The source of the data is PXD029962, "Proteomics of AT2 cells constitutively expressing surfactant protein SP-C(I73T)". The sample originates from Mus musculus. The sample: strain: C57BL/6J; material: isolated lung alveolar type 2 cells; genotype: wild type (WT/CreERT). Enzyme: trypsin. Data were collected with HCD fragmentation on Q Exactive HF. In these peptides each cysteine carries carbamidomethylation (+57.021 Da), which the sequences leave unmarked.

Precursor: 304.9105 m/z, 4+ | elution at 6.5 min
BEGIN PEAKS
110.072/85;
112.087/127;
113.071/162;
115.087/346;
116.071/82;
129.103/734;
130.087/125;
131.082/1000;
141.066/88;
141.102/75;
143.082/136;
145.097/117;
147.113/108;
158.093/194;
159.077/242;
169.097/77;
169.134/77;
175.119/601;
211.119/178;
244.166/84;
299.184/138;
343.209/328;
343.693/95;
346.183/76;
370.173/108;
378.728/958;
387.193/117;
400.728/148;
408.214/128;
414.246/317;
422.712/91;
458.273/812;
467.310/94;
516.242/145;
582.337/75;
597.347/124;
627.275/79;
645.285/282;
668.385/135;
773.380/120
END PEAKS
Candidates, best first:
#1 VPSSSSVDSVPR - 0.60
#2 anything else - 0.40
Precursor neutral mass: 1215.613 Da
Matched peaks:
- y1, 175.119
- y4, 458.273
- y1-NH3, 158.093
- a2, 169.134
- immonium R-NH3, 112.087